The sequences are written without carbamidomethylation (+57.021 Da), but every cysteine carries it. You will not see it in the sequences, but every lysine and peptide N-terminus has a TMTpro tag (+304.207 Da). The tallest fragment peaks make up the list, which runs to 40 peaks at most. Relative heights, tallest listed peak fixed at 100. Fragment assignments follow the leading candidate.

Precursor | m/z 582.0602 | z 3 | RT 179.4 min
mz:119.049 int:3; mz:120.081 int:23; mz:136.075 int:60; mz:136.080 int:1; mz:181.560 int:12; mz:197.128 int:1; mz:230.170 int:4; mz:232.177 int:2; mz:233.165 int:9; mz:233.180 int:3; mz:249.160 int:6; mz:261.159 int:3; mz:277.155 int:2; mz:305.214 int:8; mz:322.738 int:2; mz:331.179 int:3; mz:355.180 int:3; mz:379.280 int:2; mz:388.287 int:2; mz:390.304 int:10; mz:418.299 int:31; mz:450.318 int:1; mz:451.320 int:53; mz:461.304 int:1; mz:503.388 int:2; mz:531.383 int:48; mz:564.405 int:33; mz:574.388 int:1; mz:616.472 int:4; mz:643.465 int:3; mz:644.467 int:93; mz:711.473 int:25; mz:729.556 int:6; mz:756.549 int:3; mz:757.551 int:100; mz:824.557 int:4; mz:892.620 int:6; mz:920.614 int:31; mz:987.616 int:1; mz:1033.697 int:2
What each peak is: 451.320 = y1 +K; 564.405 = y2 +L; 711.473 = y3 +F; 824.557 = y4 +I; 987.616 = y5 +Y; 418.299 = b1 +I; 531.383 = b2 +I; 644.467 = b3 +L; 757.551 = b4 +L; 920.614 = b5 +Y; 1033.697 = b6 +I; 390.304 = a1; 503.388 = a2; 616.472 = a3; 729.556 = a4; 892.620 = a5; 233.165 = IF-CO internal; 249.160 = LY-CO internal; 261.159 = IF internal; 277.155 = LY internal; 120.081 = immonium F; 136.075 = immonium Y; 305.214 = whole tag
What it could be:
  IILLYIFLK, probability 99%
Modifications: only the fixed ones
Observed mass: 1743.159 Da

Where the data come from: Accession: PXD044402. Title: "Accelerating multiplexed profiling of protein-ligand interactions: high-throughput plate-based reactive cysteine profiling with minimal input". Species of origin: Homo sapiens. Sample conditions: strain: HEK293T; material: cell lysate; extract: DBIA-labelled cysteine peptides, streptavidin enrichment. Proteins were digested with trypsin. Run on Orbitrap Eclipse, fragmented with HCD.